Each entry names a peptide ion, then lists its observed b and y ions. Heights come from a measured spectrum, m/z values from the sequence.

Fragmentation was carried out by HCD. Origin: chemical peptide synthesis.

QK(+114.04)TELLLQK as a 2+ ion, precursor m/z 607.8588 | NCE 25
147.113 300 "y1"
275.171 570 "y2"
371.204 160 "b2"
388.255 620 "y3"
501.340 460 "y4"
614.424 320 "y5"
743.466 230 "y6"
827.462 150 "b6"
844.514 1000 "y7"
940.546 160 "b7"

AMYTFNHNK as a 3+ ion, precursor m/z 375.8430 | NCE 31
147.113 460 "y1"
203.085 250 "b2"
261.156 640 "y2"
330.167 180 "y5(2+)"
366.148 100 "b3"
380.690 400 "y6(2+)"
398.215 720 "y3"
462.222 190 "y7(2+)"
512.258 620 "y4"
614.264 160 "b5"
659.326 980 "y5"
760.374 1000 "y6"
923.437 120 "y7"

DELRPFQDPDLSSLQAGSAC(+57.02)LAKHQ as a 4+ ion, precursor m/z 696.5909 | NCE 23
147.076 179 "y1"
245.077 214 "b2"
358.161 36 "b3"
443.725 107 "b7(2+)"
486.240 71 "y9(2+)"
501.238 214 "b8(2+)"
514.262 214 "b4"
521.759 107 "y10(2+)"
549.764 71 "b9(2+)"
585.788 179 "y11(2+)"
594.965 1000 "y17(3+)"
607.278 107 "b10(2+)"
633.307 143 "y18(3+)"
642.330 179 "y12(2+)"
663.820 143 "b11(2+)"
685.846 428 "y13(2+)"
707.336 107 "b12(2+)"
729.362 821 "y14(2+)"
758.383 107 "b6"
785.904 286 "y15(2+)"
809.401 143 "y22(3+)"
843.417 179 "y16(2+)"
847.096 250 "y23(3+)"
886.442 179 "b7"
891.944 714 "y17(2+)"
914.451 36 "y8"
949.457 250 "y18(2+)"
971.473 71 "y9"
1001.469 393 "b8"
1213.548 107 "b10"

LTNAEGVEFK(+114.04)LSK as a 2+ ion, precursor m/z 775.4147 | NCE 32
147.113 130 "y1"
215.139 180 "b2"
234.145 140 "y2"
329.182 210 "b3"
347.229 110 "y3"
400.219 160 "b4"
529.262 70 "b5"
589.367 220 "y4"
736.435 300 "y5"
865.478 510 "y6"
964.546 220 "y7"
1021.568 1000 "y8"
1150.610 630 "y9"
1221.647 330 "y10"
1335.690 220 "y11"

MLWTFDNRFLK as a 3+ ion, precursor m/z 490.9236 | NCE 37
147.113 469 "y1"
245.132 245 "b2"
260.197 122 "y2"
339.208 224 "y5(2+)"
396.722 20 "y6(2+)"
407.265 61 "y3"
431.211 41 "b3"
470.256 204 "y7(2+)"
520.780 306 "y8(2+)"
563.366 61 "y4"
606.287 20 "b9(2+)"
613.819 122 "y9(2+)"
670.362 41 "y10(2+)"
677.409 939 "y5"
792.436 531 "y6"
939.505 837 "y7"
1040.552 1000 "y8"
1064.498 41 "b8"
1226.632 41 "y9"

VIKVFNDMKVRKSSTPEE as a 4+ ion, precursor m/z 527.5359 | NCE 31
148.060 1000 "y1"
213.160 170 "b2"
341.255 38 "b3"
374.156 94 "y3"
440.323 76 "b4"
578.663 264 "b15(3+)"
580.817 94 "y10(2+)"
611.013 57 "b16(3+)"
632.328 830 "y16(3+)"
646.337 38 "y11(2+)"
654.028 226 "b17(3+)"
670.023 94 "y17(3+)"
760.872 94 "y13(2+)"
816.461 38 "b7"
834.406 38 "y14(2+)"
867.490 38 "b15(2+)"
883.941 38 "y15(2+)"

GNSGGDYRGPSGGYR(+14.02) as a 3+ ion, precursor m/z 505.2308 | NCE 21
172.072 220 "b2"
259.104 80 "b3"
325.666 10 "y6(2+)"
432.228 50 "y8(2+)"
466.241 20 "y4"
513.759 320 "y9(2+)"
553.273 30 "y5"
571.273 140 "y10(2+)"
599.784 560 "y11(2+)"
628.294 600 "y12(2+)"
671.810 1000 "y13(2+)"
707.347 10 "y7"

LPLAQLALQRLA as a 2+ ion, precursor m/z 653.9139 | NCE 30
211.144 550 "b2"
324.228 210 "b3"
359.240 190 "y3"
395.265 230 "b4"
487.299 170 "y4"
523.324 310 "b5"
552.848 410 "b10(2+)"
597.372 1000 "y11(2+)"
600.383 330 "y5"
609.390 160 "b11(2+)"
636.408 130 "b6"
671.420 690 "y6"
707.445 110 "b7"
784.504 550 "y7"
912.562 610 "y8"
948.588 60 "b9"
983.600 600 "y9"
1096.684 370 "y10"
1193.736 100 "y11"

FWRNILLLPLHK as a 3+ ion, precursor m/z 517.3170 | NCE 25
147.113 90 "y1"
247.658 110 "y4(2+)"
284.172 100 "y2"
302.653 20 "b4(2+)"
304.200 100 "y5(2+)"
359.195 170 "b5(2+)"
360.742 70 "y6(2+)"
397.256 30 "y3"
415.737 250 "b6(2+)"
417.284 40 "y7(2+)"
472.279 160 "b7(2+)"
494.309 1000 "y4"
528.821 60 "b8(2+)"
604.299 60 "b4"
607.393 380 "y5"
608.898 50 "y10(2+)"
701.938 60 "y11(2+)"
717.383 390 "b5"
720.477 670 "y6"
830.467 280 "b6"
833.561 80 "y7"
943.551 330 "b7"
1056.635 40 "b8"

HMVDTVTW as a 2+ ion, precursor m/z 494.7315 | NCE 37
205.097 1000 "y1"
269.107 780 "b2"
306.145 530 "y2"
368.175 230 "b3"
483.202 260 "b4"
584.250 330 "b5"
683.318 80 "b6"

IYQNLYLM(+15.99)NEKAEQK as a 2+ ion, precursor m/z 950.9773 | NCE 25
275.171 800 "y2"
277.155 200 "b2"
404.214 400 "y3"
475.251 400 "y4"
519.256 800 "b4"
603.346 400 "y5"
632.340 600 "b5"
748.874 400 "y12(2+)"
795.404 200 "b6"
812.904 800 "y13(2+)"
846.432 200 "y7"
894.435 200 "y14(2+)"
993.467 400 "y8"
1106.551 600 "y9"
1269.614 1000 "y10"
1496.741 400 "y12"
1626.783 400 "b13"

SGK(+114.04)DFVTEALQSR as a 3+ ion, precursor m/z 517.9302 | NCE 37
145.061 30 "b2"
175.119 170 "y1"
252.150 30 "y4(2+)"
262.151 200 "y2"
387.199 140 "b3"
390.210 470 "y3"
425.209 20 "b7(2+)"
502.226 100 "b4"
503.294 590 "y4"
574.331 1000 "y5"
649.294 240 "b5"
703.373 620 "y6"
704.365 210 "y11(2+)"
748.362 120 "b6"
804.421 750 "y7"
849.410 40 "b7"
903.489 40 "y8"
978.453 20 "b8"
1049.490 10 "b9"